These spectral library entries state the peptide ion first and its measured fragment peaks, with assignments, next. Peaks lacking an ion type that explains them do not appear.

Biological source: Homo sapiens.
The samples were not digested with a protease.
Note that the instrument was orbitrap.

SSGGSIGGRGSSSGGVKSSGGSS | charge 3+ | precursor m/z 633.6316
[1724.817 100] [y21]
[1410.657 77] [y17]
[1523.734 34] [y18]
[1667.795 21] [y20]
[1610.774 20] [y19]
[1706.808 17] [b21]
[147.077 14] [a2]
[175.072 12] [b2]
[1392.656 9] [y17-H2O]
[609.285 8] [y7]
[1811.847 7] [y22]
[1688.785 6] [b21-H2O]
[1353.635 6] [y16]
[214.082 6] [b3-H2O]
[157.061 5] [b2-H2O]
[289.114 5] [b4]
[1418.696 5] [b17]
[358.135 5] [b5-H2O]
[822.388 5] [y10]
[1505.722 4] [b18]
[271.104 4] [b4-H2O]
[1649.780 4] [b20]
[376.147 3] [b5]
[1592.749 3] [b19]
[1290.596 3] [b16]
[202.082 3] [int SGG]
[816.395 3] [b10]
[909.428 2] [y11]
[193.082 2] [y2]
[903.423 2] [b11]
[1574.770 2] [b19-H2O]
[1775.825 2] [b22-H2O]
[854.409 2] [y21-NH3(2+)]
[481.187 2] [y6]
[765.370 1] [y9]
[471.220 1] [b6-H2O]
[744.358 1] [b18-H2O(2+)]
Confidence in the match: near certain, 99%

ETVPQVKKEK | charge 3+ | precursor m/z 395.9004
[856.517 100] [y7]
[838.516 24] [y7-H2O]
[129.103 18] [y1-H2O]
[226.119 9] [int PQ]
[631.416 9] [y5]
[955.595 7] [y8]
[84.081 7] [immonium K-NH3]
[173.129 5] [int TV-CO]
[759.475 4] [y6]
[84.043 4] [immonium E-H2O]
[147.113 4] [y1]
[102.056 3] [a1]
[404.254 3] [y3]
[213.087 3] [b2-H2O]
[325.188 3] [int VPQ]
[371.727 3] [y6-NH3(2+)]
[286.180 3] [y7(3+)]
[130.087 2] [y1-NH3]
[532.344 2] [y4]
[198.124 2] [int PQ-CO]
[380.238 2] [y6(2+)]
[742.442 2] [y6-NH3]
[201.123 2] [int TV]
[183.113 2] [int TV-H2O]
[203.102 2] [a2]
[371.234 2] [y6-H2O(2+)]
[276.155 2] [y2]
Confidence in the match: near certain, 99%

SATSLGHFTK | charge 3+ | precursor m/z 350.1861
[131.082 100] [a2]
[86.097 61] [immonium L/I]
[702.392 51] [y6]
[589.308 46] [y5]
[173.092 28] [int AT]
[159.077 26] [b2]
[129.102 26] [y1-H2O]
[84.082 23] [immonium K-NH3]
[395.224 23] [y3]
[74.060 23] [y1(2+)]
[161.092 22] [int TS-CO]
[789.430 20] [y7]
[173.129 19] [int SL-CO]
[110.072 17] [immonium H]
[147.113 15] [y1]
[130.087 12] [y1-NH3]
[189.087 11] [int TS]
[120.081 11] [immonium F]
[342.155 9] [int GHF]
[532.292 8] [y4]
[171.076 8] [int TS-H2O]
[195.088 7] [int GH]
[116.071 6] [y2-NH3(2+)]
[308.171 5] [int LGH]
[373.207 5] [int ATSL]
[145.097 5] [int AT-CO]
[230.154 5] [y2-H2O]
[445.740 5] [y8(2+)]
[285.133 5] [int HF]
[201.123 5] [int SL]
[258.144 5] [int SLG]
[455.240 4] [int LGHF]
[295.158 4] [y5(2+)]
[443.204 4] [int GHFT]
[266.646 4] [y4(2+)]
Confidence in the match: near certain, 99%

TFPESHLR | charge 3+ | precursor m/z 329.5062
[70.066 100] [immonium P]
[641.337 77] [y5]
[221.129 69] [a2]
[738.394 67] [y6]
[512.294 57] [y4]
[120.081 34] [immonium F]
[74.061 19] [a1]
[199.107 19] [int PE-CO]
[175.119 12] [y1]
[623.328 9] [y5-H2O]
[84.045 9] [immonium E-H2O]
[227.103 9] [int PE]
[425.264 8] [y3]
[288.204 4] [y2]
[249.124 4] [b2]
[110.072 3] [immonium H]
[256.650 3] [y4(2+)]
[225.099 3] [int SH]
[494.283 2] [y4-H2O]
Confidence in the match: near certain, 99%

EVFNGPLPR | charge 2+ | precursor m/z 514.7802
[800.443 100] [y7]
[120.081 90] [immonium F]
[201.124 80] [a2]
[539.329 76] [y5]
[653.374 67] [y6]
[272.171 48] [y2]
[482.310 42] [y4]
[72.080 41] [immonium V]
[86.097 39] [immonium L/I]
[175.119 37] [y1]
[229.119 25] [b2]
[636.349 25] [y6-NH3]
[783.418 21] [y7-NH3]
[84.045 13] [immonium E-H2O]
[255.146 10] [y2-NH3]
[211.108 9] [b2-H2O]
[102.055 8] [a1]
[529.243 7] [b5-H2O]
Confidence in the match: near certain, 99%